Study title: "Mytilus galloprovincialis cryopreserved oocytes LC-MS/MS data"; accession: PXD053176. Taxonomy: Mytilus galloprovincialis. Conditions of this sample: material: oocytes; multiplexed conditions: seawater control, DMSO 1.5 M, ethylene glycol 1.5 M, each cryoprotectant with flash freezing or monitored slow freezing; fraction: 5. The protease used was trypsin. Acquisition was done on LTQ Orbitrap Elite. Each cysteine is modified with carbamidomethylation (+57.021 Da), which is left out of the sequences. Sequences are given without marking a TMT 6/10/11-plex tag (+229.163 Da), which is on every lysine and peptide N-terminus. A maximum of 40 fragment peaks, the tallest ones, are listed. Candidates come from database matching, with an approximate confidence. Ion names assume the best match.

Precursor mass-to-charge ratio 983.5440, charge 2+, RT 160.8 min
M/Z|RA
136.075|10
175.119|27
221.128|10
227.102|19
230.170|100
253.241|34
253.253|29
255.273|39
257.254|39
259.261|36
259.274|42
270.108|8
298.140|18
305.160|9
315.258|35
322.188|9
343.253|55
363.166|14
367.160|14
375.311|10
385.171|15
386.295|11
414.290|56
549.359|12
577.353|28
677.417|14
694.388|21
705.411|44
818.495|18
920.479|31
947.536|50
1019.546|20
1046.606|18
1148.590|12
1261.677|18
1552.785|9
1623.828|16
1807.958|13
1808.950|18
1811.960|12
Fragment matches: 230.17 [intact tag]; 414.29 [b2]; 343.25 [b1]; 947.54 [b6]; 705.41 [b4]; 315.26 [a1]; 920.48 [y8]; 577.35 [b3]; 175.12 [y1]; 694.39 [y6]; 1019.55 [y9]; 227.10 [internal-PE]; 1046.61 [b7]; 818.50 [b5]; 298.14 [internal-PEA]; 1261.68 [y11]; 1623.83 [y14]; 385.17 [internal-PEAS]; 363.17 [internal-AYQ]; 677.42 [a4]; 1148.59 [y10]; 549.36 [a3]; 386.30 [a2]; 136.08 [immonium Y]; 322.19 [y2]; 1552.79 [y13]; 305.16 [y2-NH3]
Call: LAYQLEVPEASITFR, high, 99%
Mods: only the fixed ones; Monoisotopic mass: 1965.0774 Da; Share of listed intensity explained: 69%; Source protein: Mitochondrial import receptor subunit TOM40 (MGAL_10B074369, A0A8B6EVJ7); Protein's organism: Mytilus galloprovincialis; Measured neutral mass: 1965.073 Da; Residues the ladder does not order: P8-E9, A10-T13